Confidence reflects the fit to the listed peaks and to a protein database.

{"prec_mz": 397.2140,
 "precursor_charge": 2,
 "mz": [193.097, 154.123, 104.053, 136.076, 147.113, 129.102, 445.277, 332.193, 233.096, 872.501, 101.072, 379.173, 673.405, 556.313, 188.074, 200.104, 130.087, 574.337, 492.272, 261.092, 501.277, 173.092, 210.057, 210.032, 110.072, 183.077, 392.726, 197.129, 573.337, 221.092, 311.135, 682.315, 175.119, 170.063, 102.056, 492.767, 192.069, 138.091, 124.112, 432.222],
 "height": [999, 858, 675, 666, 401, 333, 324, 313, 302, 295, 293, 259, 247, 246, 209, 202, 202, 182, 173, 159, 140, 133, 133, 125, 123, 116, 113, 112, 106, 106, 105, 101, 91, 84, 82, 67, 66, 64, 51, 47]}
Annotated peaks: imm. Q (101.072), y1-H2O (129.102), y1-NH3 (130.087), imm. Y (136.076), y1 (147.113), a2 (193.097), b2 (221.092), y4 (332.193), y5 (445.277), y6-NH3 (556.313), y6 (573.337)
Top candidate: GYQIGGAK 0.99
PTMs: none
Molecular formula: C35H56N10O11
Calculated monoisotopic mass: 792.4130 Da
Intensity explained: 43%
Backbone bonds with an ion: 4 of 7
Stretches of unproven order: G1-Y2, G5-A7

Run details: The biological source of the sample is Bacillus subtilis subsp. subtilis str. 168. Sample details: strain: 168. The protease here was trypsin. Measured on Q Exactive.